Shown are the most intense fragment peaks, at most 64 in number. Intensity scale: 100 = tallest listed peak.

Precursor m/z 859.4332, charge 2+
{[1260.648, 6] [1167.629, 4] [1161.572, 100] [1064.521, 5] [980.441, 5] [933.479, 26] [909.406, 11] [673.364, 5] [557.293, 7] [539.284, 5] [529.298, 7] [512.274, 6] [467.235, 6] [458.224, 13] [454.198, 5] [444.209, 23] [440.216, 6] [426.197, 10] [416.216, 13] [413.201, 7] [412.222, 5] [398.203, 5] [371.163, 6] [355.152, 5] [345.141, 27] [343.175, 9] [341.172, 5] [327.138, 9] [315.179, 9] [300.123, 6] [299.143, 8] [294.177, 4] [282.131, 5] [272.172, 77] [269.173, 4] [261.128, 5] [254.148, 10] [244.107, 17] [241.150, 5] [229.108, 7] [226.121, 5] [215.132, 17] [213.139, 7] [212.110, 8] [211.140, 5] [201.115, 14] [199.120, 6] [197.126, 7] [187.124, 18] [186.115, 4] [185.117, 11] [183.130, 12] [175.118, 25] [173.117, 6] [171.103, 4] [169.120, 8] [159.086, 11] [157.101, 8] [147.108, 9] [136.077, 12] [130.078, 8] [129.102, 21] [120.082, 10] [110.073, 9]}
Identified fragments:
- 1161.572: y(10)+
- 345.141: internal-TGAD
- 933.479: y(8)+
- 175.118: y(1)+
- 458.224: b(5)+
- 136.077: immonium Y
- 254.148: b(3)-H2O+
- 197.126: b(2)-H2O+
- 529.298: a(6)+
- 557.293: b(6)+
- 440.216: b(5)-H2O+
- 1260.648: y(11)+
- 1064.521: y(9)+
- 539.284: b(6)-H2O+
- 673.364: y(6)+
Interpretation: ITGADVPMPYAANLER (90%)
PTMs: none; Elemental formula: C75H120N20O24S; Precursor mass error: +0.8 ppm; Explained intensity: 35%; Cleavages seen: 6 of 15; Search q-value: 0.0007; Stretches of unproven order: I1-D5, P9-Y10, A11-E15

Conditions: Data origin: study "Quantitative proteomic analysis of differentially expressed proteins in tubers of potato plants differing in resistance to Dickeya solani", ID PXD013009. Sample from Solanum tuberosum. Lyophilized tuber tissue solubilized in ammonium bicarbonate/SDS, acetone precipitated, Lys-C and trypsin digested; nanoACQUITY BEH C18 nano-LC (5-35% acetonitrile, 180 min) coupled to Q Exactive, data-dependent MS/MS. Conditions of this sample: material: tuber tissue. Enzymatic digestion was performed using trypsin. Spectra were acquired on Q Exactive.